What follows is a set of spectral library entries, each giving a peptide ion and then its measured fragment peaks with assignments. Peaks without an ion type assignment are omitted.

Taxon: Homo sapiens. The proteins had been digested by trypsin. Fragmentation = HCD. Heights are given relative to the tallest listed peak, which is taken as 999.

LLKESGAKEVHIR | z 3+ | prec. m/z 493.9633
110.07 168 imm H
175.12 177 y1
199.18 509 a2
200.14 105 internal AK
227.18 118 b2
242.19 55 internal LK
288.20 74 y2
418.57 177 y11^3
425.26 164 y3
455.27 56 y8^2
456.27 127 y12^3
498.78 250 y9^2
524.33 183 y4
554.30 186 y10-H2O^2
563.31 392 y10^2
618.35 79 y11-H2O^2
618.84 106 y11-NH3^2
627.35 999 y11^2
653.38 235 y5
683.90 319 y12^2
781.47 83 y6
996.56 120 y9
1125.60 55 y10
Conf.: confident

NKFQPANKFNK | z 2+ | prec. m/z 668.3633
120.08 151 imm F
129.10 775 y1-H2O
130.09 71 y1-NH3
147.11 66 y1
225.14 90 b2-H2O
226.12 577 b2-NH3
243.15 377 b2
261.16 84 y2
276.14 98 internal FQ
283.14 75 internal PAN
372.20 165 b3-H2O
373.19 135 b3-NH3
390.21 393 b3
408.22 103 y3
411.24 168 internal PANK
501.24 139 b4-NH3
518.27 132 b4
536.32 87 y4
558.31 107 internal PANKF
650.36 98 y5
672.35 109 internal PANKFN
801.43 208 y7-NH3
818.45 999 y7
928.51 169 b8
929.49 339 y8-NH3
946.51 76 y8
1093.58 351 y9
Conf.: confident